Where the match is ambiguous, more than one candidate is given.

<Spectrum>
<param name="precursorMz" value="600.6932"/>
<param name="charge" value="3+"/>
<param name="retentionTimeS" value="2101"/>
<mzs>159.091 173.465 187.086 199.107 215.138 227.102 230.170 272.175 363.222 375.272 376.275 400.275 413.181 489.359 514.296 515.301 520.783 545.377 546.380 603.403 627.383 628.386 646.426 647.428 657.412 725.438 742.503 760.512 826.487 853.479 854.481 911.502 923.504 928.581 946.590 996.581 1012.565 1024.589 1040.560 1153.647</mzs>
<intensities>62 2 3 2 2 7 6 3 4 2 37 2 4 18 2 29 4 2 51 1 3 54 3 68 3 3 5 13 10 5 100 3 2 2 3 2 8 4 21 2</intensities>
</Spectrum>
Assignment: (tmt)-GLDLPEWLTGIK(tmt)
ID confidence: 99%
Mods: a TMT 6/10/11-plex tag on the N-terminus and a TMT 6/10/11-plex tag on K12 | Backbone bonds with an ion: 10 of 11 | From protein: Methyltransferase-like protein (CTHT_0042840, G0SAM8) | Position in protein: 190-201 | Precursor neutral mass: 1799.058 Da | Residues the ladder does not order: G1-L2
Assigned peaks: imm(W) = 159.091, int(PE-CO) = 199.107, int(LT) = 215.138, int(PE) = 227.102, cleaved tag = 230.170, y1 = 376.275, b2 = 400.275, int(PEW) = 413.181, y2 = 489.359, b3 = 515.301, y3 = 546.380, b4 = 628.386, y4 = 647.428, b5 = 725.438, y5-H2O = 742.503, y5 = 760.512, a6 = 826.487, b6 = 854.481, y6-H2O = 928.581, y6 = 946.590, a7 = 1012.565, b7 = 1040.560, b8 = 1153.647

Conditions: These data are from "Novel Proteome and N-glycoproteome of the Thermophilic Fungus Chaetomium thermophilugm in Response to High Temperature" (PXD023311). Sample species: Thermochaetoides thermophila. The study asks how the thermophilic fungus Chaetomium thermophilum adapts to high temperature. Mycelia grown for 3 days at the minimum, optimum and maximum growth temperatures (30, 50 and 55 °C) were compared by TMT-labelled quantitative proteomics and HILIC-enriched N-glycoproteomics. Conditions of this sample: strain: CGMCC 3.17990; material: mycelium; medium: CCM medium; time: 3 days growth; temperature: 30, 50 and 55 °C mixed in one TMT set; fraction: 15. The digestion used trypsin. Measured on Q Exactive Plus (HCD).